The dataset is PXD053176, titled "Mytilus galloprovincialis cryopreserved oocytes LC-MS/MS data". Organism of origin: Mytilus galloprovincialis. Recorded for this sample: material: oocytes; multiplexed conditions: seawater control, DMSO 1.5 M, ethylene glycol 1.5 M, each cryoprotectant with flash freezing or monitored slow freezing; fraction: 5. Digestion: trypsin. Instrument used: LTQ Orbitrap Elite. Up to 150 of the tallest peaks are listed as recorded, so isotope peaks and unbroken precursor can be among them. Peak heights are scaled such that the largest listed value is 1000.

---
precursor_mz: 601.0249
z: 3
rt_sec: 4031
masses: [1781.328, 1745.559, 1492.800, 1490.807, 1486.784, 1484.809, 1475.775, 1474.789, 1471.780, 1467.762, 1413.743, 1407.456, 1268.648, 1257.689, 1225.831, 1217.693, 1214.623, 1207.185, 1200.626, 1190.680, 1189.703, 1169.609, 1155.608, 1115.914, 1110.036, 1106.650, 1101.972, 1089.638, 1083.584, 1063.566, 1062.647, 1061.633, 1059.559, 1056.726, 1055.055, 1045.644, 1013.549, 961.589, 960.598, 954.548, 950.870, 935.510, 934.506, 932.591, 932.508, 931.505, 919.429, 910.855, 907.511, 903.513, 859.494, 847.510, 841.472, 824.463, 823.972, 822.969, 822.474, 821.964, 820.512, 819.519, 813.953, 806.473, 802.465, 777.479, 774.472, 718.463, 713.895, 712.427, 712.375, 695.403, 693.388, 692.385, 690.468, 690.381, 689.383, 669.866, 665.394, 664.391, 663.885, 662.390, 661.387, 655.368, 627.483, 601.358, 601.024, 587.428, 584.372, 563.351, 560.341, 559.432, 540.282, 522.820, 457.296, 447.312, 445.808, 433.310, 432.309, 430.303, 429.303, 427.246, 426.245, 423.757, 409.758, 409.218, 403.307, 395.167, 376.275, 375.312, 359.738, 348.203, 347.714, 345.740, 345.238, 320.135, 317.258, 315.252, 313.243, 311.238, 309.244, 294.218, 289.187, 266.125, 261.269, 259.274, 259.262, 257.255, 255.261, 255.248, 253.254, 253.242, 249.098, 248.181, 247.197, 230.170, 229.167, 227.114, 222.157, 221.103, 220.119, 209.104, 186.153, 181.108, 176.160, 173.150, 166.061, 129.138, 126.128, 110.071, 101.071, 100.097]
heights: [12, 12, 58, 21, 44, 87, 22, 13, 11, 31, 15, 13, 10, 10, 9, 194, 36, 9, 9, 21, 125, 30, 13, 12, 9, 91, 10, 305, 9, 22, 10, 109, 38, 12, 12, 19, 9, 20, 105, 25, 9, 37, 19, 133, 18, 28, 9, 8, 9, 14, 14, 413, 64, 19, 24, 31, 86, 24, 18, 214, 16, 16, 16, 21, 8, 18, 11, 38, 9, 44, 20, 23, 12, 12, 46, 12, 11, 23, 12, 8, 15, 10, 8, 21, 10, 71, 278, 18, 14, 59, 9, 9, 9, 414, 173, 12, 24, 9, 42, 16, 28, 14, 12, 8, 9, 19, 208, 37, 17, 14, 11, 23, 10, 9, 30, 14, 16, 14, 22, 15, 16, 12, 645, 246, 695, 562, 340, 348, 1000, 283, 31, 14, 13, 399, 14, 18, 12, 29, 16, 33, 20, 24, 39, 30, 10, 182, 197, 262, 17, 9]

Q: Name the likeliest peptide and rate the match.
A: (+229.16)-K(+229.16)MEIEQHAK(+229.16) 99%

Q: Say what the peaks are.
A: 101.071 is Imm-Q, 110.071 is Imm-H, 126.128 is reporter, 129.138 is reporter, 230.170 is whole tag, 294.218 is b1++, 348.203 is y4-NH3++, 359.738 is b2++, 376.275 is y1, 395.167 is internal-EQH, 429.303 is y2-H2O, 430.303 is y2-H2O M+1, 447.312 is y2, 559.432 is a1, 584.372 is y3, 587.428 is b1, 601.024 is precursor+++, 601.358 is precursor+++ M+1, 690.468 is a2, 695.403 is y4-NH3, 712.427 is y4, 718.463 is b2, 819.519 is a3, 841.472 is y5, 847.510 is b3, 954.548 is y6, 960.598 is b4, 1089.638 is b5, 1189.703 is a6, 1217.693 is b6

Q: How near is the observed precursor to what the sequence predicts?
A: The theoretical m/z is 601.0252, which gives an error of -0.4 ppm.

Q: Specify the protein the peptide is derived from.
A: Large subunit ribosomal protein L37Ae (MGAL_10B028902, A0A8B6EP29), residues 28 to 36.

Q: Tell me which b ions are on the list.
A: b1, b2, b3, b4, b5 and b6.